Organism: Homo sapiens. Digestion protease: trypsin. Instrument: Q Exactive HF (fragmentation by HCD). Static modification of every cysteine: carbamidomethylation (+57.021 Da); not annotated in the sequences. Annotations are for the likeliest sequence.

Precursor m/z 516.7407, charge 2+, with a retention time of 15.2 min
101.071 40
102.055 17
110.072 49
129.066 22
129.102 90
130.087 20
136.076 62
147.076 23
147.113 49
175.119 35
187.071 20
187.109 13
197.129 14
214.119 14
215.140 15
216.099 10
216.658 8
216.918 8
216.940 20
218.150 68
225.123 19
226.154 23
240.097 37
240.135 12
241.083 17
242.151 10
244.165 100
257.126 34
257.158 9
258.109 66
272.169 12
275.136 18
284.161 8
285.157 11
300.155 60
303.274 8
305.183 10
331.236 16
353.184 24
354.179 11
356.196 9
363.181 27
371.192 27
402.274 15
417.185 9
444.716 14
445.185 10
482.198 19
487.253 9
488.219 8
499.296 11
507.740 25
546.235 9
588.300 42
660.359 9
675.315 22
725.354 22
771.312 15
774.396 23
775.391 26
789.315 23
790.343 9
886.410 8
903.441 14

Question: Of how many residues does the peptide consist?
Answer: Number of residues: 9.

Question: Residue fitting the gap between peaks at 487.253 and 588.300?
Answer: A gap of 101.047 fits threonine (T), residue mass 101.048.

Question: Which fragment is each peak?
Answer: [(147.113, "y1 +K"), (244.165, "y2 +P"), (487.253, "y4 +NE"), (588.300, "y5 +T"), (725.354, "y6 +H"), (363.181, "y6²⁺"), (444.716, "y7²⁺ +Y"), (445.185, "b4"), (546.235, "b5 +T"), (789.315, "b7 +NE"), (129.102, "y1-H2O"), (130.087, "y1-NH3"), (226.154, "y2-H2O"), (354.179, "y6-H2O²⁺"), (771.312, "b7-H2O"), (507.740, "precursor-H2O²⁺"), (482.198, "int(HTNE)"), (102.055, "imm(E)"), (110.072, "imm(H)"), (136.076, "imm(Y)")]

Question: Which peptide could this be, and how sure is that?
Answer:
- GSYHTNEPK | 0.99

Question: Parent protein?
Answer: Contactin-associated protein 1 (CNTNAP1, P78357), residues 1313 to 1321.